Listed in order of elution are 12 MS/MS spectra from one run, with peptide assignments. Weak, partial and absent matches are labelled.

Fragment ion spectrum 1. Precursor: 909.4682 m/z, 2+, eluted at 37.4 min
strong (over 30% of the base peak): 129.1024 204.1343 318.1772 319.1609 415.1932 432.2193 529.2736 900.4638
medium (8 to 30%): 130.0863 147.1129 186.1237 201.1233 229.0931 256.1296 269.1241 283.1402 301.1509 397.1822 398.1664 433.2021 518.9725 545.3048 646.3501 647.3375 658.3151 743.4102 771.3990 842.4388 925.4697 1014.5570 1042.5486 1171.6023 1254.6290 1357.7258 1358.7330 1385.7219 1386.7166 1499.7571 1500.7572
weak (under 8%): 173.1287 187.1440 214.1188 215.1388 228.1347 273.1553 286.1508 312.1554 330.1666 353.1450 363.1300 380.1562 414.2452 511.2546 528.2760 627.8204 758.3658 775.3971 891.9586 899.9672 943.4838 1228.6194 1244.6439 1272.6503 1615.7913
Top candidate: ERKDEIATVETINNGK as its M+1 isotope
Confidence: favoured, 80%
Peak identities: 129.1024 -> y1-18 | 130.0863 -> y1-17 | 147.1129 -> y1 | 173.1287 -> internal-TV-28 | 186.1237 -> y2-18 | 187.1440 -> internal-TI-28 | 201.1233 -> internal-TV | 204.1343 -> y2 | 215.1388 -> internal-TI | 228.1347 -> internal-IN | 229.0931 -> internal-NN | 269.1241 -> b2-17 | 286.1508 -> b2 | 301.1509 -> y3-17 | 312.1554 -> internal-TVE-18 | 318.1772 -> y3 | 330.1666 -> internal-TVE | 414.2452 -> b3 | 415.1932 -> y4-17 | 432.2193 -> y4 | 528.2760 -> y5-17 | 529.2736 -> b4 | 545.3048 -> y5 | 627.8204 -> b11-18^2 | 646.3501 -> y6 | 658.3151 -> b5 | 758.3658 -> y7-17 | 771.3990 -> b6 | 775.3971 -> y7 | 842.4388 -> b7 | 899.9672 -> parent-18^2 | 900.4638 -> parent-17^2 | 925.4697 -> b8-18 | 943.4838 -> b8 | 1014.5570 -> a9 | 1042.5486 -> b9 | 1171.6023 -> b10 | 1244.6439 -> a11 | 1254.6290 -> b11-18 | 1272.6503 -> b11 | 1357.7258 -> a12 | 1358.7330 -> a12 13C | 1385.7219 -> b12 | 1386.7166 -> b12 13C | 1499.7571 -> b13 | 1500.7572 -> b13 13C

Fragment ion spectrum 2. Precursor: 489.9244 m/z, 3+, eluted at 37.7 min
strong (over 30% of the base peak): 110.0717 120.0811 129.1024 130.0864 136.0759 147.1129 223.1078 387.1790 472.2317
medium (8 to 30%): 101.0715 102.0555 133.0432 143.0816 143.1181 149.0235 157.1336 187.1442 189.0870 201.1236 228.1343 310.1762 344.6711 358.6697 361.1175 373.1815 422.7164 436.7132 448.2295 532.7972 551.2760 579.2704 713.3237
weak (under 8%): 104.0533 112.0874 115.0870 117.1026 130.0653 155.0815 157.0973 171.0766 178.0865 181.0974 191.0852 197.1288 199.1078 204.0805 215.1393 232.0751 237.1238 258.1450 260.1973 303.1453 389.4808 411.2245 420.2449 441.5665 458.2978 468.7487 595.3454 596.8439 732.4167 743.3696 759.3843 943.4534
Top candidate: YRQMHGVAITYK as its M+1 isotope
Confidence: secure, 99%
Peak identities: 101.0715 -> imm Q | 104.0533 -> imm M | 110.0717 -> imm H | 112.0874 -> imm R-17 | 129.1024 -> y1-18 | 130.0864 -> y1-17 | 136.0759 -> imm Y | 147.1129 -> y1 | 157.0973 -> internal-GV | 187.1442 -> internal-IT-28 | 197.1288 -> internal-IT-18 | 215.1393 -> internal-IT | 228.1343 -> internal-GVA | 303.1453 -> b2-17 | 310.1762 -> y2 | 358.6697 -> b5^2 | 387.1790 -> b6^2 | 411.2245 -> y3 | 436.7132 -> b7^2 | 448.2295 -> b3 | 472.2317 -> b8^2 | 551.2760 -> a4 | 579.2704 -> b4 | 595.3454 -> y5 | 943.4534 -> b8

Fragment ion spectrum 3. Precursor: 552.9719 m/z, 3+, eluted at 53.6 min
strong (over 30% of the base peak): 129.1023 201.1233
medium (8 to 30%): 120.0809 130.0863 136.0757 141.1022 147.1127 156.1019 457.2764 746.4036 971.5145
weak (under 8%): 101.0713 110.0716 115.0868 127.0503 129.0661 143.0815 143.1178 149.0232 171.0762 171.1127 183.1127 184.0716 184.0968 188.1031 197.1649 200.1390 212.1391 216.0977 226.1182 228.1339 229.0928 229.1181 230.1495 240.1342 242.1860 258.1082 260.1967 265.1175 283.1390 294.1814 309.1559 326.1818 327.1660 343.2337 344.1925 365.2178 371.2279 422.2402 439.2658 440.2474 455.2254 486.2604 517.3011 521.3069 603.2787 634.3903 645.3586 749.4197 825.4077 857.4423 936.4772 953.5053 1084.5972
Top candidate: DINTKLPQTQQELK as its M+1 isotope
Confidence: secure, 99%
Peak identities: 101.0713 -> imm Q | 129.1023 -> y1-18 | 130.0863 -> y1-17 | 147.1127 -> y1 | 188.1031 -> internal-NT-28 | 200.1390 -> internal-IN-28 | 201.1233 -> a2 | 212.1391 -> internal-TK-18 | 216.0977 -> internal-NT | 226.1182 -> internal-PQ | 228.1339 -> internal-IN | 229.1181 -> b2 | 230.1495 -> internal-TK | 242.1860 -> y2-18 | 258.1082 -> internal-QE | 260.1967 -> y2 | 309.1559 -> internal-PQT-18 | 326.1818 -> internal-NTK-18 | 327.1660 -> internal-PQT | 343.2337 -> internal-TKL | 344.1925 -> internal-NTK | 371.2279 -> y3-18 | 440.2474 -> internal-LPQT | 455.2254 -> internal-PQTQ | 457.2764 -> internal-INTK | 486.2604 -> y8^2 | 517.3011 -> y4 | 645.3586 -> y5 | 746.4036 -> y6 | 857.4423 -> y7-17 | 953.5053 -> y8-18 | 971.5145 -> y8 | 1084.5972 -> y9

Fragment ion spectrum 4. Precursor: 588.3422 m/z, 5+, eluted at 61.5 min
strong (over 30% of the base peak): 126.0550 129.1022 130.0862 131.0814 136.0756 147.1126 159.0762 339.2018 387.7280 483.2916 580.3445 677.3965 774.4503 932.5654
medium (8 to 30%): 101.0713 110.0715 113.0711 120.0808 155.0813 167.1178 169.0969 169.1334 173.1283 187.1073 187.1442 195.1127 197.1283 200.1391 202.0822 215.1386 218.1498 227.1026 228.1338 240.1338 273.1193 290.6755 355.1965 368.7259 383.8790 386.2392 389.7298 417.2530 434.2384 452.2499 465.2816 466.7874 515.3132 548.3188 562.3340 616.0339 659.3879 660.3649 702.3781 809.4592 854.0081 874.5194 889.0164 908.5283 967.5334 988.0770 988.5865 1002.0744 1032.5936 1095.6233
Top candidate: ASNLLRSPGAVYPKRPEKPVPPPPPAAK as its M+3 isotope
Confidence: probable, 90%
Peak identities: 129.1022 -> y1-18 | 130.0862 -> y1-17 | 131.0814 -> a2 | 136.0756 -> imm Y | 147.1126 -> y1 | 155.0813 -> internal-PG | 159.0762 -> b2 | 167.1178 -> internal-PP-28 | 169.0969 -> internal-PA | 169.1334 -> internal-PV-28 | 195.1127 -> internal-PP | 197.1283 -> internal-PV | 200.1391 -> y2-18 | 202.0822 -> internal-SN | 218.1498 -> y2 | 227.1026 -> internal-PE | 228.1338 -> internal-NL | 240.1338 -> internal-PAA | 273.1193 -> b3 | 290.6755 -> y6^2 | 339.2018 -> y7^2 | 355.1965 -> internal-PEK | 386.2392 -> y4 | 387.7280 -> y8^2 | 434.2384 -> internal-PPPAA | 452.2499 -> internal-PEKP | 483.2916 -> y5 | 580.3445 -> y6 | 660.3649 -> y7-17 | 677.3965 -> y7 | 774.4503 -> y8 | 967.5334 -> b10

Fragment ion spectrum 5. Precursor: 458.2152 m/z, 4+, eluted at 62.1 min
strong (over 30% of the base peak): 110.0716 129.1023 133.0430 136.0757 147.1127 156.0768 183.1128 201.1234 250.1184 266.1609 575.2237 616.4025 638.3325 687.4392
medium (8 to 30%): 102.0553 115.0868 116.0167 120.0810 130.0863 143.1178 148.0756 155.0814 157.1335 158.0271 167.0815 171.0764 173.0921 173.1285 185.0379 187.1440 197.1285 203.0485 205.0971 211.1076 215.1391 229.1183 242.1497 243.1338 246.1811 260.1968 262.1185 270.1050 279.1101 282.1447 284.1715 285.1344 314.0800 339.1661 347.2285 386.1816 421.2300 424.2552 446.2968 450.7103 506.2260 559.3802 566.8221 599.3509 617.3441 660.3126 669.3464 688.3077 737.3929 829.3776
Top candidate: C(+39.99)STSRLLEAC(+57.02)TFHKH
Confidence: favoured, 70%
Peak identities: 102.0553 -> imm E | 110.0716 -> imm H | 116.0167 -> a1 | 120.0810 -> imm F | 133.0430 -> imm C(cam) | 156.0768 -> y1 | 203.0485 -> a2 | 266.1609 -> y2-18 | 279.1101 -> b5-18^2 | 284.1715 -> y2 | 314.0800 -> b3-18 | 386.1816 -> internal-TFH | 421.2300 -> y3 | 450.7103 -> y7^2 | 506.2260 -> y8-18^2 | 575.2237 -> b5 | 660.3126 -> a6 | 669.3464 -> y5 | 688.3077 -> b6 | 829.3776 -> y6

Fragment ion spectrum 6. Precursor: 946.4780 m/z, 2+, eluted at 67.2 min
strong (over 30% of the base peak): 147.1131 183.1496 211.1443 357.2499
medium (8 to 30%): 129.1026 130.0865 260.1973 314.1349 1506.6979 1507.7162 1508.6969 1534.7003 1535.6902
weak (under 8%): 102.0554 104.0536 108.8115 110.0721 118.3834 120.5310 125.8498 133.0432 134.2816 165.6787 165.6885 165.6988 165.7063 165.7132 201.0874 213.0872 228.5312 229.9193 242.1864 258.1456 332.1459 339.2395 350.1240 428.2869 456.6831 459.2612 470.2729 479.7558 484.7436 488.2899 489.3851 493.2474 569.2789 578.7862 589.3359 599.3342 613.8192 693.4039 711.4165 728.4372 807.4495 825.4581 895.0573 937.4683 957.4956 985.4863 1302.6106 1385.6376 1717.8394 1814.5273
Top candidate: EALRAGLNC(+57.02)STETMPIK as its M+1 isotope
Confidence: secure, 99%
Peak identities: 102.0554 -> a1 | 104.0536 -> imm M | 129.1026 -> y1-18 | 130.0865 -> y1-17 | 133.0432 -> imm C(cam) | 147.1131 -> y1 | 183.1496 -> internal-PI-28 | 201.0874 -> b2 | 211.1443 -> internal-PI | 242.1864 -> y2-18 | 260.1973 -> y2 | 314.1349 -> internal-TET-18 | 332.1459 -> internal-TET | 339.2395 -> y3-18 | 357.2499 -> y3 | 470.2729 -> b4 | 488.2899 -> y4 | 493.2474 -> b9^2 | 589.3359 -> y5 | 693.4039 -> b7-18 | 711.4165 -> b7 | 807.4495 -> b8-18 | 825.4581 -> b8 | 937.4683 -> parent-17^2 | 957.4956 -> a9 | 985.4863 -> b9 | 1302.6106 -> b12 | 1385.6376 -> b13-18 | 1506.6979 -> a14 | 1534.7003 -> b14

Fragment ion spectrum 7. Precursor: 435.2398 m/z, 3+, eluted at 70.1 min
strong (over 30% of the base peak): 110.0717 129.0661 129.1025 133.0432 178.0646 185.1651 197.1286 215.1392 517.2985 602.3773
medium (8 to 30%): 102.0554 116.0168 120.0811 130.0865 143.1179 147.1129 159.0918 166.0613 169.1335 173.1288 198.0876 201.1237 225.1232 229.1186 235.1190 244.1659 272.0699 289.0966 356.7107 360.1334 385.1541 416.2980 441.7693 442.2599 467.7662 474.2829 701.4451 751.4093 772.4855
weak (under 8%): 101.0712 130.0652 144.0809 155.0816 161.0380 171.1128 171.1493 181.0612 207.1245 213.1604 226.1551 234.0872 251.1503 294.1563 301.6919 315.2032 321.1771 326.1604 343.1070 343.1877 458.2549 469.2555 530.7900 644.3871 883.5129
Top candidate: EIC(+57.02)QAVWRLK as its M+1 isotope
Confidence: secure, 99%
Peak identities: 101.0712 -> imm Q | 102.0554 -> a1 | 129.1025 -> y1-18 | 130.0865 -> y1-17 | 133.0432 -> imm C(cam) | 147.1129 -> y1 | 159.0918 -> imm W | 215.1392 -> a2 | 225.1232 -> b2-18 | 301.6919 -> y4^2 | 360.1334 -> internal-C(+57.02)QA | 385.1541 -> b3-18 | 416.2980 -> y3 | 442.2599 -> y7-17^2 | 530.7900 -> y8^2 | 602.3773 -> y4 | 701.4451 -> y5 | 772.4855 -> y6 | 883.5129 -> y7-17

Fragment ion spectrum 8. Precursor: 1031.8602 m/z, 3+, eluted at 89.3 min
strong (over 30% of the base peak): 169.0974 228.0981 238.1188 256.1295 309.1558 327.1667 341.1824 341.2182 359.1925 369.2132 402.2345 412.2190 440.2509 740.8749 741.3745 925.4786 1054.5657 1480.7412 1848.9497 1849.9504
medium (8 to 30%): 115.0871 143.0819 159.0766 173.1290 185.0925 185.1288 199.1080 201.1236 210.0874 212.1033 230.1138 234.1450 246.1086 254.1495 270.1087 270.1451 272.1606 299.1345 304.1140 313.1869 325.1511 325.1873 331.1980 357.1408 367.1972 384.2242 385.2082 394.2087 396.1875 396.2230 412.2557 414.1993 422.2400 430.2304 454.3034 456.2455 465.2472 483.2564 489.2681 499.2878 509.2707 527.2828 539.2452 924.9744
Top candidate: ASSLAASESPASALPTGIPEAEPRSPQSPASK as its M+2 isotope
Confidence: probable, 90%
Peak identities: 159.0766 -> b2 | 212.1033 -> internal-AAS-18 | 228.0981 -> b3-18 | 230.1138 -> internal-AAS | 234.1450 -> y2 | 238.1188 -> internal-SPA-18 | 246.1086 -> b3 | 254.1495 -> internal-SLA-18 | 256.1295 -> internal-SPA | 272.1606 -> internal-SLA | 304.1140 -> internal-SES | 327.1667 -> internal-PASA | 331.1980 -> a4 | 341.1824 -> b4-18 | 359.1925 -> b4 | 369.2132 -> internal-SALP | 384.2242 -> y4-18 | 385.2082 -> y4-17 | 402.2345 -> y4 | 412.2190 -> b5-18 | 430.2304 -> b5 | 440.2509 -> internal-PASAL | 483.2564 -> b6-18 | 489.2681 -> y5 | 740.8749 -> y14^2 | 741.3745 -> y14^2 13C | 924.9744 -> y18^2 | 925.4786 -> y18^2 13C | 1054.5657 -> y10 | 1480.7412 -> y14 | 1848.9497 -> y18 | 1849.9504 -> y18 13C

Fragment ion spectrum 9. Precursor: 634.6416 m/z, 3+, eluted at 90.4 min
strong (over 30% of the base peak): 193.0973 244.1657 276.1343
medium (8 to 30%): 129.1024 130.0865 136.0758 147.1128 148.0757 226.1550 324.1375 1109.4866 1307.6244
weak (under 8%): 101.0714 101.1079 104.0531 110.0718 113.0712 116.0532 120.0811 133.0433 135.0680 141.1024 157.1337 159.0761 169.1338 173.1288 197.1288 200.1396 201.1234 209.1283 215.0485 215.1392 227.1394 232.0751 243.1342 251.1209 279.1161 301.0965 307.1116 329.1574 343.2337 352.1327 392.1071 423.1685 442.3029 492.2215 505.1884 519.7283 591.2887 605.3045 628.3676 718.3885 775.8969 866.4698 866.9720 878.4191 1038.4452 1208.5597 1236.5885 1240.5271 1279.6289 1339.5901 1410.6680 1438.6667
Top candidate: (+57.02)-YMAC(+57.02)C(+57.02)LLYRGDVVPK
Confidence: uncertain, 40%
Peak identities: 101.1079 -> imm K | 104.0531 -> imm M | 129.1024 -> y1-18 | 130.0865 -> y1-17 | 133.0433 -> imm C(cam) | 136.0758 -> imm Y | 147.1128 -> y1 | 169.1338 -> internal-VP-28 | 193.0973 -> a1 | 197.1288 -> internal-VP | 226.1550 -> y2-18 | 227.1394 -> y2-17 | 232.0751 -> internal-AC(+57.02) | 244.1657 -> y2 | 324.1375 -> a2 | 329.1574 -> internal-RGD | 343.2337 -> y3 | 352.1327 -> b2 | 392.1071 -> internal-AC(+57.02)C(+57.02) | 423.1685 -> b3 | 442.3029 -> y4 | 492.2215 -> internal-YRGD | 505.1884 -> internal-AC(+57.02)C(+57.02)L | 775.8969 -> y13^2

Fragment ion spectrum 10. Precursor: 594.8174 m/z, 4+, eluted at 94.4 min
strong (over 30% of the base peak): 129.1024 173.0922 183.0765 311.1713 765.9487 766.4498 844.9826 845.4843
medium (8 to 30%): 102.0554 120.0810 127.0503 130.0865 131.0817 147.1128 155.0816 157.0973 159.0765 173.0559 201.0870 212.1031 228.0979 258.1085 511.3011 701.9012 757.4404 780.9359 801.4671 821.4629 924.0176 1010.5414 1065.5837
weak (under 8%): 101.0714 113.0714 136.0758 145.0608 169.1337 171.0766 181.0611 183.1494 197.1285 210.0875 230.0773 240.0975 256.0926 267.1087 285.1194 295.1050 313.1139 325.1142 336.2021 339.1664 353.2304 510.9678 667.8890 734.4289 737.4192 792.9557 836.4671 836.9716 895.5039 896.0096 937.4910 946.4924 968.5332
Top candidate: EAGVGN(+0.98)GTSAPVRLPFSGFRVQK as its M+1 isotope
Confidence: probable, 90%
Peak identities: 101.0714 -> imm Q | 102.0554 -> a1 | 120.0810 -> imm F | 129.1024 -> y1-18 | 130.0865 -> y1-17 | 147.1128 -> y1 | 173.0922 -> a2 | 183.0765 -> b2-18 | 201.0870 -> b2 | 230.0773 -> internal-GN(+0.98)G | 240.0975 -> b3-18 | 258.1085 -> b3 | 339.1664 -> b4-18 | 353.2304 -> internal-PVR | 510.9678 -> y13^3 | 511.3011 -> y13^3 13C | 667.8890 -> y11^2 | 734.4289 -> y6 | 757.4404 -> y13-17^2 | 765.9487 -> y13^2 | 766.4498 -> y13^2 13C | 792.9557 -> y14-17^2 | 801.4671 -> y14^2 | 821.4629 -> y7 | 836.4671 -> y15-17^2 | 836.9716 -> y15-17^2 13C | 844.9826 -> y15^2 | 845.4843 -> y15^2 13C | 895.5039 -> y16^2 | 896.0096 -> y16^2 13C | 924.0176 -> y17^2 | 968.5332 -> y8 | 1065.5837 -> y9

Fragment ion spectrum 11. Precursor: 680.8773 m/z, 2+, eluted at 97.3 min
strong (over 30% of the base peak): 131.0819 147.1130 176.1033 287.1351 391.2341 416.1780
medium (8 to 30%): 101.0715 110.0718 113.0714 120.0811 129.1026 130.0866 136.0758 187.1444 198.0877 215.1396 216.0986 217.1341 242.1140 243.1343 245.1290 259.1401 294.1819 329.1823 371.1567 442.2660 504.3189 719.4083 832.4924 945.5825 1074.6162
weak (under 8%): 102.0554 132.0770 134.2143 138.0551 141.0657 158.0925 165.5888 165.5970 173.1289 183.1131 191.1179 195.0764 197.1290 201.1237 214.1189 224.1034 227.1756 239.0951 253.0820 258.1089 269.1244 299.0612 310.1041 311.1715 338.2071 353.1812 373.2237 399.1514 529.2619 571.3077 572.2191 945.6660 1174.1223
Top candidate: (+57.02)-TQEILSQLPFK
Confidence: favoured, 75%
Peak identities: 101.0715 -> imm Q | 102.0554 -> imm E | 120.0811 -> imm F | 129.1026 -> y1-18 | 130.0866 -> y1-17 | 131.0819 -> a1 | 147.1130 -> y1 | 173.1289 -> internal-LS-28 | 183.1131 -> internal-LS-18 | 198.0877 -> internal-SQ-18 | 201.1237 -> internal-LS | 215.1396 -> internal-EI-28 | 216.0986 -> internal-SQ | 217.1341 -> internal-PF-28 | 227.1756 -> internal-IL | 243.1343 -> internal-EI | 245.1290 -> internal-PF | 258.1089 -> internal-QE | 259.1401 -> a2 | 269.1244 -> b2-18 | 287.1351 -> b2 | 294.1819 -> y2 | 311.1715 -> internal-LSQ-18 | 329.1823 -> internal-LSQ | 373.2237 -> y3-18 | 391.2341 -> y3 | 399.1514 -> b3-17 | 416.1780 -> b3 | 442.2660 -> internal-ILSQ | 504.3189 -> y4 | 529.2619 -> b4 | 719.4083 -> y6 | 832.4924 -> y7 | 945.5825 -> y8 | 1074.6162 -> y9

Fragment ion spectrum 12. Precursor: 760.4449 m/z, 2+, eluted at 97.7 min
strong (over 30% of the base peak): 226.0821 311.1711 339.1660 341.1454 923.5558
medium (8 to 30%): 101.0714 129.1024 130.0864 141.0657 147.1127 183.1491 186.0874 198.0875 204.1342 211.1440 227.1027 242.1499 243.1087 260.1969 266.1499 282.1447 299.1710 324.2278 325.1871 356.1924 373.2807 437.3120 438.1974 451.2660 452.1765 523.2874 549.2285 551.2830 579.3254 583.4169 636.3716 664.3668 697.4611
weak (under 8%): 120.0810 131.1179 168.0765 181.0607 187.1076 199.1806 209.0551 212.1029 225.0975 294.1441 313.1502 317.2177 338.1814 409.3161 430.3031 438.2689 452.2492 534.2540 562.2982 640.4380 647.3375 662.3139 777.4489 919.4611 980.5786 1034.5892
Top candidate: no reliable match

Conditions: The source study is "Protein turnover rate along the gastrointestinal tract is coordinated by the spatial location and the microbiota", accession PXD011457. This sample is of Mus musculus origin. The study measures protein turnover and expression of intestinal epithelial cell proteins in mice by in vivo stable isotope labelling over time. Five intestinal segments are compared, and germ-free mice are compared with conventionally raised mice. Conditions of this sample: fraction: SAX fraction pH 11. Digestion of the proteins employed trypsin. Spectra were acquired by HCD fragmentation.